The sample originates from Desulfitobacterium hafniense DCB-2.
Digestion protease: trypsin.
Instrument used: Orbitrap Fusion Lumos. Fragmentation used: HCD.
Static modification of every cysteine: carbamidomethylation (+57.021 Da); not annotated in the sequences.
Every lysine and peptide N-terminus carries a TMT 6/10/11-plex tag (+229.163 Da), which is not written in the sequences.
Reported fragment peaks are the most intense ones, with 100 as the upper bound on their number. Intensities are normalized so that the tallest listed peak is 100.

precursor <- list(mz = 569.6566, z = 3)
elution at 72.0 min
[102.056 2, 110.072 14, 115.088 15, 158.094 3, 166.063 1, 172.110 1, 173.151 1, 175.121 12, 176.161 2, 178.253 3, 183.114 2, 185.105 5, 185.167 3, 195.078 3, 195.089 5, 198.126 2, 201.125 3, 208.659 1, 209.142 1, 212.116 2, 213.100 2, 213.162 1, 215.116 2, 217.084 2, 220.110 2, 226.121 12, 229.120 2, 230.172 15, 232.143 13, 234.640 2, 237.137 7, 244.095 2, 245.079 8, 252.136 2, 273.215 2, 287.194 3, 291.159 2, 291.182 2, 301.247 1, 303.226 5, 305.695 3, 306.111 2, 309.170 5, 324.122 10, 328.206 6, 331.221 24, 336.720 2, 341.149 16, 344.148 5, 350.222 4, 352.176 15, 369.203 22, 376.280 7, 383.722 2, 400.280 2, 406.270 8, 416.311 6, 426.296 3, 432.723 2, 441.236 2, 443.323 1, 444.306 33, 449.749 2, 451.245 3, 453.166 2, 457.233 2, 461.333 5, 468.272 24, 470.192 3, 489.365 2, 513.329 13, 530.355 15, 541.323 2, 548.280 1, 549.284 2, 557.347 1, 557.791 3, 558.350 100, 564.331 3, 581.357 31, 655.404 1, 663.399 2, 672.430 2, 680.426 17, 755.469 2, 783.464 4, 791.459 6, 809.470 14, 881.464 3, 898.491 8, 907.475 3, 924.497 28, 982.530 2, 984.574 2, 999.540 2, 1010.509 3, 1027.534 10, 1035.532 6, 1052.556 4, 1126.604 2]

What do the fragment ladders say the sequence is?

The precursor has m/z 569.6566 and charge 3+, which gives a neutral mass of 1705.948 Da.

Starting from water plus a proton (19.018), the y series reads from the C-terminus:
y1 175.121: +156.103 = R
y2 232.143: +57.022 = G
y3 369.203: +137.060 = H
y4 468.272: +99.069 = V
y5 581.357: +113.085 = L/I
y6 680.426: +99.069 = V
y7 809.470: +129.044 = E
y8 924.497: +115.027 = D
y9 1052.556: +128.059 = Q
Final y -> MH+: 654.40 = a gap, not read here

From the N-terminus, the b series, with one proton (1.007) as its origin:
b1 331.221: +330.214 = T with the terminal +229.16
b2 444.306: +113.085 = L/I
b3 558.350: +114.044 = N
b4 655.404: +97.054 = P
b5 783.464: +128.060 = Q
b6 898.491: +115.027 = D
b7 1027.534: +129.043 = E
b8 1126.604: +99.070 = V

It matches TLNPQDEVLVHGR, which is 1705.931 Da by calculation. Caveat: nothing in these steps tells L from I.

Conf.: very strong, 99%
Fragment ions: immonium E (102.056) | immonium H (110.072) | y1-NH3 (158.094) | y1 (175.121) | y3++ (185.105) | internal-VL-CO (185.167) | internal-HG (195.089) | internal-PQ-CO (198.126) | internal-EV-CO (201.125) | internal-VH-CO (209.142) | internal-VL (213.162) | y2-NH3 (215.116) | internal-DE-CO (217.084) | internal-PQ (226.121) | internal-EV (229.120) | intact tag (230.172) | y2 (232.143) | y4++ (234.640) | internal-VH (237.137) | internal-QD (244.095) | internal-DE (245.079) | y5++ (291.182) | a1 (303.226) | b1 (331.221) | internal-PQD (341.149) | internal-DEV (344.148) | internal-LVH (350.222) | y3-NH3 (352.176) | y3 (369.203) | a2 (416.311) | b2-H2O (426.296) | b2 (444.306) | y4-NH3 (451.245) | internal-DEVL (457.233) | y4 (468.272) | internal-PQDE (470.192) | a3 (530.355) | b3-NH3 (541.323) | b3 (558.350) | y5-NH3 (564.331) | y5 (581.357) | b4 (655.404) | y6-NH3 (663.399) | y6 (680.426) | a5 (755.469) | b5 (783.464) | y7-H2O (791.459) | y7 (809.470) | b6-NH3 (881.464) | b6 (898.491) | y8-NH3 (907.475) | y8 (924.497) | a7 (999.540) | b7-NH3 (1010.509) | b7 (1027.534) | y9-NH3 (1035.532) | y9 (1052.556) | b8 (1126.604)